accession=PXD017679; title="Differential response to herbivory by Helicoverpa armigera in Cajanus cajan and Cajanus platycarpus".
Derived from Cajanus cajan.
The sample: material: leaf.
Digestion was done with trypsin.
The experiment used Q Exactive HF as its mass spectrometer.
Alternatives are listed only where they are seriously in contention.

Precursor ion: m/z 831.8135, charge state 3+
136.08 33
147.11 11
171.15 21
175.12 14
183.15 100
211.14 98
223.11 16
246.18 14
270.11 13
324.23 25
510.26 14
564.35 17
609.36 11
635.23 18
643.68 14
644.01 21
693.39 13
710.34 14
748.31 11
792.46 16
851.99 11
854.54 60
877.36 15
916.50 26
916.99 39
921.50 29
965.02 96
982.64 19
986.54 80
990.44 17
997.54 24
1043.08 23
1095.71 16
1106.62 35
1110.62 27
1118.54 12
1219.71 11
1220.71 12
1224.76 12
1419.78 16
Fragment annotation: 147.11: y1 | 246.18: y2 | 854.54: y8 | 982.64: y9 | 1095.71: y10 | 1224.76: y11 | 851.99: y15 2+ | 986.54: y18 2+ | 1043.08: y19 2+ | 171.15: a2 | 270.11: PGD internal | 324.23: PIL internal | 609.36: PVGILE internal | 635.23: PGDYSD internal | 136.08: immonium Y
Top hit: VVPILPGDYSDLELKPVGILEVK (strong)
Formula: C117H193N25O34; Error: +1.8 ppm; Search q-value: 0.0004; Taxon: Cajanus cajan; Observed mass: 2492.419 Da; Stretches of unproven order: V1-I4, P6-D8, Y9-L12, P16-E21